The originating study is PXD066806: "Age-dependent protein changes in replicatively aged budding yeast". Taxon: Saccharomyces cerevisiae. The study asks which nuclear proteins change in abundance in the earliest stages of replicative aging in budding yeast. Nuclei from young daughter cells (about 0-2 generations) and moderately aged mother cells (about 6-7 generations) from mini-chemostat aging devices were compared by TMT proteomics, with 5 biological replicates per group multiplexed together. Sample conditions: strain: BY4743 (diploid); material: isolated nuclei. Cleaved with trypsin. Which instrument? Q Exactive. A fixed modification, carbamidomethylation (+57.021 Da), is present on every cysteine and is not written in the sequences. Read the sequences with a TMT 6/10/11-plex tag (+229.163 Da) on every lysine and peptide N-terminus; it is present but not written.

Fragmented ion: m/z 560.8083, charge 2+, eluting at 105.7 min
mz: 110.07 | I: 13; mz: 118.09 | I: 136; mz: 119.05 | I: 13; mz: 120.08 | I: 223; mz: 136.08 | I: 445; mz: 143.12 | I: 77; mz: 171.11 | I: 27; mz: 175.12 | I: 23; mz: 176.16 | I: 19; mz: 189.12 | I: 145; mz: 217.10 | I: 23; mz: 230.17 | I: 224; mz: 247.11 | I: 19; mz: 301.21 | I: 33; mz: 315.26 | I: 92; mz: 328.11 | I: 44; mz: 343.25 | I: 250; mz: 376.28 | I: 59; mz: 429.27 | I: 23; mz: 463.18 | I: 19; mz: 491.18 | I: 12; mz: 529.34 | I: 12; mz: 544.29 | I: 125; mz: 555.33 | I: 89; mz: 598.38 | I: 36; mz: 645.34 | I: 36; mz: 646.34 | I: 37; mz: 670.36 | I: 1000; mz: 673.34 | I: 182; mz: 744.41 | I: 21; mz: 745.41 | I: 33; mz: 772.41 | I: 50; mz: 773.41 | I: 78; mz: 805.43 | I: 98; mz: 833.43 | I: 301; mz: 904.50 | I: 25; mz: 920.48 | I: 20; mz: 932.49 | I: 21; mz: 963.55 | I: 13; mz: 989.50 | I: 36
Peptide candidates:
#1 LPDDYVAV, 0.99
PTMs: only the fixed ones
Precursor mass error: +0.5 ppm
Matched intensity: 70%
Bonds covered: 6 of 7
From protein: Multifunctional protein URA2 (URA2, P07259)
Measured neutral mass: 1119.602 Da
Peptide ends: one end was not made by the enzyme
Order taken from the database: P2-D3
Explained peaks:
670.36  b4
136.08  immonium Y
833.43  b5
343.25  b1
230.17  tag ion
189.12  y2
118.09  y1
805.43  a5
315.26  a1
555.33  b3
328.11  internal-PDD
171.11  y2-18
904.50  a6
932.49  b6
491.18  internal-PDDY